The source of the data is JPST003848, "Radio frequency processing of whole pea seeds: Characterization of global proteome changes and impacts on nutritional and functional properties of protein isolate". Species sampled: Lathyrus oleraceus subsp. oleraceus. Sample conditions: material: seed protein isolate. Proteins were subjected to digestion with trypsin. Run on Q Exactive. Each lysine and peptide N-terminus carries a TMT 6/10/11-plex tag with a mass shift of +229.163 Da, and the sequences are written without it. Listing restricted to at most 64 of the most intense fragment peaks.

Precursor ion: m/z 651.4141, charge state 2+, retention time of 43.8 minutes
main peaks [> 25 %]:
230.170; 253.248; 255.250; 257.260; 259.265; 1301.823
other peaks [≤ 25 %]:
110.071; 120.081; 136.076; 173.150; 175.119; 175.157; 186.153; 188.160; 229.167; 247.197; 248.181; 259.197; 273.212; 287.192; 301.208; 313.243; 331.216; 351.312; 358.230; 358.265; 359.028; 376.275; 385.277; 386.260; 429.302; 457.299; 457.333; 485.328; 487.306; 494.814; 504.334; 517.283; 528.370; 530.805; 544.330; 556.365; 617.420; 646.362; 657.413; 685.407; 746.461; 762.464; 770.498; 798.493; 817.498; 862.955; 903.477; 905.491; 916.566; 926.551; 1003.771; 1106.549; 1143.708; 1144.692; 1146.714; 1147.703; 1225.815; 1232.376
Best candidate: GVVAEIQK
P(correct): 99%
Other possibilities: n/a
Mods: only the fixed ones
Molecular formula: C53[13C]8H106N12[15N]2O16
Calculated mass: 1300.8120 Da
Error: +1.2 ppm
Share of listed intensity explained: 40%
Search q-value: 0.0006
Precursor neutral mass: 1300.814 Da
Residues whose order the peaks leave open: none
Interpreted peaks: {"230.170": "cleaved tag", "259.197": "a1", "287.192": "b1", "358.265": "a2", "376.275": "y1", "386.260": "b2", "457.333": "a3", "485.328": "b3", "487.306": "y2-NH3", "504.334": "y2", "528.370": "a4", "556.365": "b4", "617.420": "y3", "657.413": "a5", "685.407": "b5", "746.461": "y4", "770.498": "a6", "798.493": "b6", "817.498": "y5", "916.566": "y6", "926.551": "b7", "1301.823": "prec"}